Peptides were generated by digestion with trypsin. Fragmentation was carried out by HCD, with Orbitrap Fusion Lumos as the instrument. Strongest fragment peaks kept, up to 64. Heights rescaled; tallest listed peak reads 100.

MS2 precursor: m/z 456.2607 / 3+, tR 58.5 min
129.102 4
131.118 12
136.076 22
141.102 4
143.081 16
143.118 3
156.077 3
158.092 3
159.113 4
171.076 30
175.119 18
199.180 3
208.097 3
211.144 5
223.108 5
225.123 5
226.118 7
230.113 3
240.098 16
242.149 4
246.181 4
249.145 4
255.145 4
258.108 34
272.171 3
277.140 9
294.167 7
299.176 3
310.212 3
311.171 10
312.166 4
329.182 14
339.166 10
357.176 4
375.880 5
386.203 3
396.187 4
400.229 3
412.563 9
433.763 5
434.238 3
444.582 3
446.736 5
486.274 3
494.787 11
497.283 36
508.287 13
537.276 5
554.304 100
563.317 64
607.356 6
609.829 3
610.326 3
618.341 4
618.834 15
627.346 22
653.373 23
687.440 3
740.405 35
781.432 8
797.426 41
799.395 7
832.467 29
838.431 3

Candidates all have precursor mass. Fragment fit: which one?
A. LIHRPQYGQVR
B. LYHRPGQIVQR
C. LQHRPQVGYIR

Pick C, LQHRPQVGYIR. Matches (b and y ions) = 2 for A, 2 for B and 8 for C.

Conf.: secure
Peak assignments: 136.08 -> imm(Y); 158.09 -> y1-NH3; 175.12 -> y1; 225.12 -> b2-NH3; 242.15 -> b2; 375.88 -> y9^3; 434.24 -> y3-NH3; 486.27 -> y8-NH3^2; 494.79 -> y8^2; 508.29 -> y4; 563.32 -> y9^2; 607.36 -> y5; 618.83 -> y10-NH3^2; 627.35 -> y10^2; 832.47 -> y7